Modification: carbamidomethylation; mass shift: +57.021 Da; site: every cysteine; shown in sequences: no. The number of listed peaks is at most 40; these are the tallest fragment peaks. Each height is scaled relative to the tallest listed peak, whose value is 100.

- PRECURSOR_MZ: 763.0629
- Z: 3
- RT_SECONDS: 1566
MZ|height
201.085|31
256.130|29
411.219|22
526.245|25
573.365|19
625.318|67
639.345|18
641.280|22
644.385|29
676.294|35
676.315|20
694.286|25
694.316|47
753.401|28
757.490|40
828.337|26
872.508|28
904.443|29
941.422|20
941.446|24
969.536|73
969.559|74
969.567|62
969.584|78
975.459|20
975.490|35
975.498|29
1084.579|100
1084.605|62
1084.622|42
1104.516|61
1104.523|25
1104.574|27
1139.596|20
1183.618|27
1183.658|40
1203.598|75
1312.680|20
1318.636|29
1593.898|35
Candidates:
#1 TTAVM[+31.9898]SAPLAEVDPDIAELLAK | 0.40
Neutral mass: 2286.167 Da
Fragment matches: 201.085 AE internal, 256.130 b(3)-H2O, 411.219 PLAE internal, 526.245 PDIAE internal, 573.365 y(5), 625.318 PLAEVD internal, 639.345 PDIAEL internal, 644.385 y(6), 676.294 b(7)-H2O, 694.316 b(7), 757.490 y(7), 872.508 y(8), 904.443 b(9), 969.559 y(9), 975.490 b(10), 1084.579 y(10), 1104.523 b(11), 1183.658 y(11), 1203.598 b(12), 1312.680 y(12), 1318.636 b(13), 1593.898 y(15)

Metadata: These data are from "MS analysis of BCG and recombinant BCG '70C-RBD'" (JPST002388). Sample conditions: organism: Mycobacterium bovis BCG; medium: Sauton medium; extract: SDS-PAGE gel band, in-gel trypsin digest. Peptides were produced with trypsin as the protease. The instrument used was TripleTOF 5600.